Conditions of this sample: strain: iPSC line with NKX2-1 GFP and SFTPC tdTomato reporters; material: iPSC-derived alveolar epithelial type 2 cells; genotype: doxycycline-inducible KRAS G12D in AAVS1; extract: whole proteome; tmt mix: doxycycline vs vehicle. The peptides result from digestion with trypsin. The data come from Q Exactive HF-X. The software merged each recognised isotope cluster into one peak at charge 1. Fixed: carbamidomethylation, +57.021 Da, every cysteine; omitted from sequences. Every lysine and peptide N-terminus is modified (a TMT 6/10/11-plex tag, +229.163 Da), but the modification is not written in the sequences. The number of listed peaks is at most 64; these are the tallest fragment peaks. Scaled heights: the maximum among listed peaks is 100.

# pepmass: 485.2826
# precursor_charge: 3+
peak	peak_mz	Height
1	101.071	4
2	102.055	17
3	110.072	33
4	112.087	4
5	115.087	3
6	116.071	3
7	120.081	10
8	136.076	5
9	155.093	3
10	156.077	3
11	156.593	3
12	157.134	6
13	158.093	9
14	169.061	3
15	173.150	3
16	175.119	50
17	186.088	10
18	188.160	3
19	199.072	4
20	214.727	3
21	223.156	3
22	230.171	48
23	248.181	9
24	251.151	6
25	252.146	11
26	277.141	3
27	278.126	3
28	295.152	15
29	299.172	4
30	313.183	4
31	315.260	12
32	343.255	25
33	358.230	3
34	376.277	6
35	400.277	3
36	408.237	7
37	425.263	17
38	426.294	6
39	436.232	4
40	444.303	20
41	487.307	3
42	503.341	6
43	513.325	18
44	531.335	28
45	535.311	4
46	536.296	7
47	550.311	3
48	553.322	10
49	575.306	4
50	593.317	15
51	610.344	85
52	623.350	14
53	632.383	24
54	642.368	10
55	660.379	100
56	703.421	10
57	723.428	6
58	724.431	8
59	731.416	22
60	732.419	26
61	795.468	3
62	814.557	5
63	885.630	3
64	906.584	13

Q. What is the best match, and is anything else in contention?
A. ITSEAIGQLHR [0.99]

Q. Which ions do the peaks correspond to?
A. immonium Q = 101.071, immonium E = 102.055, immonium H = 110.072, immonium R-17 = 112.087, y2^2 = 156.593, y1-17 = 158.093, y1 = 175.119, int GQ = 186.088, int LH-28 = 223.156, intact tag = 230.171, int LH = 251.151, y2-17 = 295.152, int IGQ = 299.172, a1 = 315.260, b1 = 343.255, y3-17 = 408.237, y3 = 425.263, b2-18 = 426.294, int GQLH = 436.232, b2 = 444.303, a3 = 503.341, b3-18 = 513.325, b3 = 531.335, y4-18 = 535.311, y4-17 = 536.296, y4 = 553.322, y5-17 = 593.317, y5 = 610.344, a4 = 632.383, b4-18 = 642.368, b4 = 660.379, a5 = 703.421, y6 = 723.428, b5 = 731.416

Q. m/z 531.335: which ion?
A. m/z 531.335 is identified as b3, representing the first 3 residues (ITS), charge 1+.

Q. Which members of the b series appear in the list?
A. b1, b2, b3, b4 and b5.

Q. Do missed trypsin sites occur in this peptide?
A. There are none.

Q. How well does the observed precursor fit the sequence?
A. The m/z should be 485.2823 in theory, so the error is +0.6 ppm.